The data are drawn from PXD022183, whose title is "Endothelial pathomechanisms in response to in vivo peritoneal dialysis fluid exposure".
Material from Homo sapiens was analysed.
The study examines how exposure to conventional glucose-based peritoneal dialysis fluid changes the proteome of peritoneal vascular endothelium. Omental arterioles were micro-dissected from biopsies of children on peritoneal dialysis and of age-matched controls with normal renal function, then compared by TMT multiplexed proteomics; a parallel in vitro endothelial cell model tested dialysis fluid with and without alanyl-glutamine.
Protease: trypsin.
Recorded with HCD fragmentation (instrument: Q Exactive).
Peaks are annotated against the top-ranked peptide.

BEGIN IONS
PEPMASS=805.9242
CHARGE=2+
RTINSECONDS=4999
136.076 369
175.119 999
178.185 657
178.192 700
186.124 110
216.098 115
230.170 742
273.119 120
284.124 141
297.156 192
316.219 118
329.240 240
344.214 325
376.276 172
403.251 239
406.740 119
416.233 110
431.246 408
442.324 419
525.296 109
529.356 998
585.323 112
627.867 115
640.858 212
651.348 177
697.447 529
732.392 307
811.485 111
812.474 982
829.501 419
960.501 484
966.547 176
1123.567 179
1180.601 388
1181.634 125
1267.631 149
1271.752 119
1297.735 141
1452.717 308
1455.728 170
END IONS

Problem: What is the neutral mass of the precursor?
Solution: 1609.834 Da. Working: subtract the proton mass 1.00728 from the m/z, then multiply by 2.

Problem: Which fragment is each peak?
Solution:
136.08	Imm-Y
175.12	y1
230.17	whole tag
273.12	y2-NH3
316.22	a1
344.21	b1
403.25	a2
431.25	b2
585.32	b4
651.35	y5
732.39	b5
960.50	b7
1123.57	b8
1180.60	y10
1267.63	y11

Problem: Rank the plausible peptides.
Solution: [TMT6plex]-NSPGFVEYVVDR (prob. 0.99)

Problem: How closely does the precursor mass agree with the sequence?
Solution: Calc. m/z 805.9224, error +2.2 ppm.

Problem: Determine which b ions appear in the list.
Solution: b1, b2, b4, b5, b7 and b8.

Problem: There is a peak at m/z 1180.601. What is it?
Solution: At m/z 1180.601: y10, corresponding to the last 10 residues (PGFVEYVVDR), charge 1+.

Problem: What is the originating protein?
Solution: 26S proteasome non-ATPase regulatory subunit 5 (PSMD5, Q16401), residues 433 to 444.